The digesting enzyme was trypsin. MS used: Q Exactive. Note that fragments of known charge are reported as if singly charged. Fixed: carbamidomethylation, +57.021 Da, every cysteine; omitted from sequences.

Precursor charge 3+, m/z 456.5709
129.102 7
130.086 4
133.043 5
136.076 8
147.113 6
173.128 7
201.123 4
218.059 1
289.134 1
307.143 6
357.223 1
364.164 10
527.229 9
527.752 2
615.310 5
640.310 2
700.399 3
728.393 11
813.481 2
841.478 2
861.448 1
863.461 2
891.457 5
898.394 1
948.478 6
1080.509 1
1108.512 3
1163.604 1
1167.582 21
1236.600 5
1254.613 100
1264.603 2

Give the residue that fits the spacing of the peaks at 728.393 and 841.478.
The spacing comes out at 113.085. That corresponds to leucine or isoleucine (L/I), residue mass 113.084.

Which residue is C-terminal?
K, that is, lysine.

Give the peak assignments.
147.113 y1, 307.143 y2, 364.164 y3, 527.229 y4, 640.310 y5, 898.394 y7, 527.752 y8²⁺, 1167.582 y9, 1254.613 y10, 201.123 b2, 728.393 b6, 841.478 b7, 129.102 y1-H2O, 130.086 y1-NH3, 289.134 y2-H2O, 1236.600 y10-H2O, 173.128 a2, 700.399 a6, 813.481 a7, 218.059 int(GC), 357.223 int(SLR), 133.043 C(cam) immonium, 136.076 Y immonium

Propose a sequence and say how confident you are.
ISLREELYGCK
Assignment confidence: secure